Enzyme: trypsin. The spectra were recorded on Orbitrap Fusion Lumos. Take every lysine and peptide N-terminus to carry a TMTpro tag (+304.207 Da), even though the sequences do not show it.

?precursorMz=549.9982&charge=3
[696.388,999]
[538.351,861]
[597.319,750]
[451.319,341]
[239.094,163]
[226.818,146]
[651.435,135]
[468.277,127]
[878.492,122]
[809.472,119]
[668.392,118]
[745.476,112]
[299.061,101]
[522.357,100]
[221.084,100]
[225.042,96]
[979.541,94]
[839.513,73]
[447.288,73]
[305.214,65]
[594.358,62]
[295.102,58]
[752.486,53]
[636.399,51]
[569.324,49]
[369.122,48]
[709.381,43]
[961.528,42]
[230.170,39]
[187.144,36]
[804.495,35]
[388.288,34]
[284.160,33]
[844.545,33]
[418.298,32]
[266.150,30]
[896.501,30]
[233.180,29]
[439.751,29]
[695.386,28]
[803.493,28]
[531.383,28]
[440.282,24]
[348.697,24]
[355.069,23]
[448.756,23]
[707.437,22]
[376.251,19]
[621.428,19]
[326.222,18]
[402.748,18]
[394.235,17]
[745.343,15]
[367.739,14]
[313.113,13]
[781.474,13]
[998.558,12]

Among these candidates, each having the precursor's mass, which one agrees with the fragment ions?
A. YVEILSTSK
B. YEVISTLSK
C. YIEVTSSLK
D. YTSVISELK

The answer is YEVISTLSK, option B. Ion types: b and y; matched: 6 for A, 11 for B, 6 for C and 4 for D.

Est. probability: 0.99
Interpreted peaks: [(696.388, "b(3)"), (538.351, "y(2)"), (597.319, "b(2)"), (451.319, "y(1)"), (651.435, "y(3)"), (468.277, "b(1)"), (878.492, "b(5)-18"), (809.472, "b(4)"), (668.392, "a(3)"), (979.541, "b(6)-18"), (839.513, "y(5)"), (305.214, "cleaved tag"), (752.486, "y(4)"), (569.324, "a(2)"), (896.501, "b(5)"), (440.282, "a(1)"), (326.222, "y(3)(2+)"), (367.739, "y(4)-18(2+)"), (781.474, "a(4)")]